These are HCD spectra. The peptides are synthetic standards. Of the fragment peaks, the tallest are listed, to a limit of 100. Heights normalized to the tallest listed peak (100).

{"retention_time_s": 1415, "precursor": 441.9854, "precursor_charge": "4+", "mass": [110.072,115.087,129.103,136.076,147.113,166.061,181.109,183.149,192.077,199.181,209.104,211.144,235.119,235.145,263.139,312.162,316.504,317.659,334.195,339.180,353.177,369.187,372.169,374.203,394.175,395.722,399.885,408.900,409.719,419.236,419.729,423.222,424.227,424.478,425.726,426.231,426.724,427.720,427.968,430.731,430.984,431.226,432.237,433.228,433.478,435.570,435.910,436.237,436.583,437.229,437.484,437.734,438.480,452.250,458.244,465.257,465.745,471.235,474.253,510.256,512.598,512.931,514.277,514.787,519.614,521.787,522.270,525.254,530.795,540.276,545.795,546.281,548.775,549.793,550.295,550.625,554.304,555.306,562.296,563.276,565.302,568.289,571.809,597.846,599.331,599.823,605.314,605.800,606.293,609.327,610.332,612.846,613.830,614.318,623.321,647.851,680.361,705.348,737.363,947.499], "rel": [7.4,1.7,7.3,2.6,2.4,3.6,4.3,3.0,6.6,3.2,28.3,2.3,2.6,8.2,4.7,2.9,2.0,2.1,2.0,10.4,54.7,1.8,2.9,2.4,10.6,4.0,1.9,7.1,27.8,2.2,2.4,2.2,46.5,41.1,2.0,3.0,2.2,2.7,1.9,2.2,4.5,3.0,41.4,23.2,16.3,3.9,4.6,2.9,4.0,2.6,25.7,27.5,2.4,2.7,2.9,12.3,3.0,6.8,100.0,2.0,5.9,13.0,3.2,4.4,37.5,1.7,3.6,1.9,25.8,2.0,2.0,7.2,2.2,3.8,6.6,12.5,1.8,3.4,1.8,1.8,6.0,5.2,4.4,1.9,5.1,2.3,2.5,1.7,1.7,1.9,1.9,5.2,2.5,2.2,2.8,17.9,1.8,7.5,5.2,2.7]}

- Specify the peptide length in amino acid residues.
  15 residues long.

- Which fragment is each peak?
  474.25 (y8 2+), 353.18 (b6 2+), 424.23 (y14 4+), 432.24 (y11 3+), 424.48 (y14 4+ isotope), 519.61 (y13 3+), 209.10 (b2), 409.72 (b7 2+), 437.73 (precursor-NH3 4+), 530.80 (y9 2+), 437.48 (precursor-H2O 4+), 647.85 (y11 2+), 465.26 (y12 3+), 394.18 (y3), 235.15 (internal YV-CO), 705.35 (b6), 110.07 (immonium H), 129.10 (y1-H2O), 471.24 (b4), 565.30 (y14 3+), 568.29 (b5), 737.36 (y6), 263.14 (internal YV), 514.79 (b9 2+), 571.81 (b10 2+), 181.11 (a2), 522.27 (y4), 465.75 (y8-NH3 2+), 183.15 (internal LP-CO), 431.23 (internal NTKS), 458.24 (b8 2+), 372.17 (b3), 312.16 (y5 2+), 623.32 (y5), 947.50 (y8), 136.08 (immonium Y), 235.12 (internal PH), 605.31 (y5-H2O), 147.11 (y1), 211.14 (internal LP), 316.50 (y8 3+), 425.73 (y7 2+), 540.28 (b14 3+), 399.89 (y10 3+), 369.19 (y6 2+), 521.79 (y9-H2O 2+), 606.29 (y5-NH3)

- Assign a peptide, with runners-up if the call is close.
  AHYVPHLPINTKSC(+57.02)K
Certainty: high
Lower-ranked matches: -